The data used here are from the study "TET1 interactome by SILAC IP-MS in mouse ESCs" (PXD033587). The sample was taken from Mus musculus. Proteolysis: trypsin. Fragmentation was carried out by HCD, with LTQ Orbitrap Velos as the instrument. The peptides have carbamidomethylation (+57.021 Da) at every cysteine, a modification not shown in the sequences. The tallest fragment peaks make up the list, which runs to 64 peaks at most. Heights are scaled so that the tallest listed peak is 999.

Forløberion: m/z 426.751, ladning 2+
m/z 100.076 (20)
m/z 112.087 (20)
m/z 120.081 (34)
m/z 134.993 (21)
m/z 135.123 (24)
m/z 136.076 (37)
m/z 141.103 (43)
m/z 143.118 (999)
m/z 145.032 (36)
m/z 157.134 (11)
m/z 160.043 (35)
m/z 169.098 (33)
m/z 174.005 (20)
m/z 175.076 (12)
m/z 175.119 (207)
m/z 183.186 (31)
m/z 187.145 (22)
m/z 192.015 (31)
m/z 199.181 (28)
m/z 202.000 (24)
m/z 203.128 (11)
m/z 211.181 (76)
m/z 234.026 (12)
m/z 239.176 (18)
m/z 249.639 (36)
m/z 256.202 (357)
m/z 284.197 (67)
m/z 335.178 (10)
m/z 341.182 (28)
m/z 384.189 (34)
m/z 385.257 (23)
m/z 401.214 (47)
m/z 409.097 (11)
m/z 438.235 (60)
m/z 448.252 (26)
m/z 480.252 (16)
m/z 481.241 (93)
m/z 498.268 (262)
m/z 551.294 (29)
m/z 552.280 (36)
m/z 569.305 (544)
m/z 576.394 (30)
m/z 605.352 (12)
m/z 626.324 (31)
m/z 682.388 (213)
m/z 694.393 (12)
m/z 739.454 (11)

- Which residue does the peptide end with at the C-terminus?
  Arginine, R.

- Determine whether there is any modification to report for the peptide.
  No, there is none to report.

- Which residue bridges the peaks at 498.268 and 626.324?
  Between the peaks lies a gap of 128.056, matching glutamine (Q), for which the residue mass is 128.059.

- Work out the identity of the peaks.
  y1 at 175.119, y3 at 401.214, y4 at 498.268, y4(2+) at 249.639, y5 at 626.324, y3-NH3 at 384.189, y4-H2O at 480.252, y4-NH3 at 481.241, a2 at 199.181, immonium R-NH3 at 112.087

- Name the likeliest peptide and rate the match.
  1. LIQPEPR | 0.95

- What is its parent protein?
  Tensin 1 (Tns1, A0A087WRU0), residues 990 to 996.

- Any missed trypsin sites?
  No site was missed.

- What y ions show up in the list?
  y1, y3, y4 and y5.

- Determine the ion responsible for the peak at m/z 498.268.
  What appears at m/z 498.268 is y4, namely the last 4 residues (PEPR), charge 1+.